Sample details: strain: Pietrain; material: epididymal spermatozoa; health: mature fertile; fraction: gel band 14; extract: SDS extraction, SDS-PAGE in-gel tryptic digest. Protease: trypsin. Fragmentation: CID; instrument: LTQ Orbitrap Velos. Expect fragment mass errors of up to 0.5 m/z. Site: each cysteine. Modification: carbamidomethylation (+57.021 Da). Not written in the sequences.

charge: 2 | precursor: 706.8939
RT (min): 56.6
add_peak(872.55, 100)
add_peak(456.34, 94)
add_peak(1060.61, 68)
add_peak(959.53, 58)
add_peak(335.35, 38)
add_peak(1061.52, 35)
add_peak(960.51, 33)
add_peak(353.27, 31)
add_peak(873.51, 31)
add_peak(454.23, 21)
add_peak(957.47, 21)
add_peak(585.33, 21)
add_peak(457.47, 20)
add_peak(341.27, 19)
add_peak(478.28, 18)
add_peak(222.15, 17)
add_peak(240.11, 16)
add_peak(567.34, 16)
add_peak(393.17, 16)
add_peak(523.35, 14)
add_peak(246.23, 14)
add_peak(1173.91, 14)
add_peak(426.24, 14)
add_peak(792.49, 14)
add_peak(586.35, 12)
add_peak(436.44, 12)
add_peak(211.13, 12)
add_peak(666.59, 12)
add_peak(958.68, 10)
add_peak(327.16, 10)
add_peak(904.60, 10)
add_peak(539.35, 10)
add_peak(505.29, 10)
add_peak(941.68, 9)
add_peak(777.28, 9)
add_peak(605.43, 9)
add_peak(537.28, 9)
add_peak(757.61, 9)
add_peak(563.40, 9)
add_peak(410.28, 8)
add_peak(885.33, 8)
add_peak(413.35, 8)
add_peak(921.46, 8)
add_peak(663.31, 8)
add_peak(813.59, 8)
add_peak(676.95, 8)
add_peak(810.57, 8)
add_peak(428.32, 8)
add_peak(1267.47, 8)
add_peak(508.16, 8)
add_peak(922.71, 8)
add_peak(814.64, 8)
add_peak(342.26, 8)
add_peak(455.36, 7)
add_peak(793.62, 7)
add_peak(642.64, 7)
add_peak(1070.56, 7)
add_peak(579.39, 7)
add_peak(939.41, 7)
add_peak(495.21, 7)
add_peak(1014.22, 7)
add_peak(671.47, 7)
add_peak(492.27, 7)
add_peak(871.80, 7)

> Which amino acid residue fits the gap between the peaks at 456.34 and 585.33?
The gap equals 128.99 and corresponds to glutamate (E), which has a residue mass of 129.04.

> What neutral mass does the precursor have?
M = (m/z − 1.00728) × 2 = 1411.773 Da.

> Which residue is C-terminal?
The residue is lysine (K).

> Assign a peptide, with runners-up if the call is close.
(-17.03)-QKITSWTEPIVK (99%)

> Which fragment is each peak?
m/z 246.23: y2
m/z 456.34: y4
m/z 585.33: y5
m/z 872.55: y7
m/z 959.53: y8
m/z 1060.61: y9
m/z 240.11: b2
m/z 353.27: b3
m/z 454.23: b4
m/z 957.47: b8
m/z 341.27: y3-18
m/z 567.34: y5-18
m/z 222.15: b2-18
m/z 523.35: b5-18
m/z 939.41: b8-18
m/z 426.24: a4
m/z 455.36: b4 isotope
m/z 457.47: y4 isotope
m/z 873.51: y7 isotope
m/z 960.51: y8 isotope
m/z 1061.52: y9 isotope

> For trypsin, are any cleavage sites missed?
1, located after K2.